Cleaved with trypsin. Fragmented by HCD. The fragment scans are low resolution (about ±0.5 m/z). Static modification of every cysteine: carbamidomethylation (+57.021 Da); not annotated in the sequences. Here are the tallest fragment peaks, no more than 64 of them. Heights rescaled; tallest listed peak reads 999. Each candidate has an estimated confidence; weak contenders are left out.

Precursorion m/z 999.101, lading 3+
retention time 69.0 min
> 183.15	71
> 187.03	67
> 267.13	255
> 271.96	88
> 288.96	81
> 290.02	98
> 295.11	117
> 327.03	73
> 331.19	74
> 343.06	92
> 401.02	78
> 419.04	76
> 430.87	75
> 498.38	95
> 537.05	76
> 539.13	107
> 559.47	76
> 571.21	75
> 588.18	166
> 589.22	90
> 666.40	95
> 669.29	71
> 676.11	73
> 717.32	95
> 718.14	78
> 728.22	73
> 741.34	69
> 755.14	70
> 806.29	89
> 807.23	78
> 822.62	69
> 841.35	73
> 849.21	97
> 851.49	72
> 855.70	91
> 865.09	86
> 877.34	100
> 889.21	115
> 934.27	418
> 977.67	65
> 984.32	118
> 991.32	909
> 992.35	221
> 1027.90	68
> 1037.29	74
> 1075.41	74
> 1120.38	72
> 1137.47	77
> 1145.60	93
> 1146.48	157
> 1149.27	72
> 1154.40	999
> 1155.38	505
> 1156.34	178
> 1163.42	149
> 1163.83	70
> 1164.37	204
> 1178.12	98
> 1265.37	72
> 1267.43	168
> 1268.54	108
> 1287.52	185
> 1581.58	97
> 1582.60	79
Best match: FFFNIHTQQCEEFIYGGCEGNQNR
Posterior probability: 0.99
Other contenders: none close
Modifications: only the fixed ones
Backbone bonds with an ion: 13 of 23
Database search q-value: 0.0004
Order taken from the database: F3-I5, T7-Q9, C10-E12, G20-Q22, N23-R24
Fragment ions:
> 183.15	71 none
> 187.03	67 none
> 267.13	255 a2
> 271.96	88 y2-NH3
> 288.96	81 y2
> 290.02	98 none
> 295.11	117 b2
> 327.03	73 none
> 331.19	74 none
> 343.06	92 none
> 401.02	78 none
> 419.04	76 none
> 430.87	75 none
> 498.38	95 none
> 537.05	76 none
> 539.13	107 b4-NH3
> 559.47	76 none
> 571.21	75 y5-NH3
> 588.18	166 y5
> 589.22	90 none
> 666.40	95 none
> 669.29	71 b5
> 676.11	73 none
> 717.32	95 y6
> 718.14	78 none
> 728.22	73 none
> 741.34	69 none
> 755.14	70 none
> 806.29	89 b6
> 807.23	78 none
> 822.62	69 none
> 841.35	73 none
> 849.21	97 none
> 851.49	72 none
> 855.70	91 b13-H2O²⁺
> 865.09	86 b13²⁺
> 877.34	100 y7
> 889.21	115 none
> 934.27	418 y8
> 977.67	65 none
> 984.32	118 none
> 991.32	909 y9
> 992.35	221 y9 isotope
> 1027.90	68 none
> 1037.29	74 none
> 1075.41	74 none
> 1120.38	72 none
> 1137.47	77 none
> 1145.60	93 none
> 1146.48	157 b9-NH3
> 1149.27	72 none
> 1154.40	999 y10
> 1155.38	505 y10 isotope
> 1156.34	178 none
> 1163.42	149 b9
> 1163.83	70 none
> 1164.37	204 y19²⁺
> 1178.12	98 none
> 1265.37	72 none
> 1267.43	168 y11
> 1268.54	108 y11 isotope
> 1287.52	185 none
> 1581.58	97 b12
> 1582.60	79 b12 isotope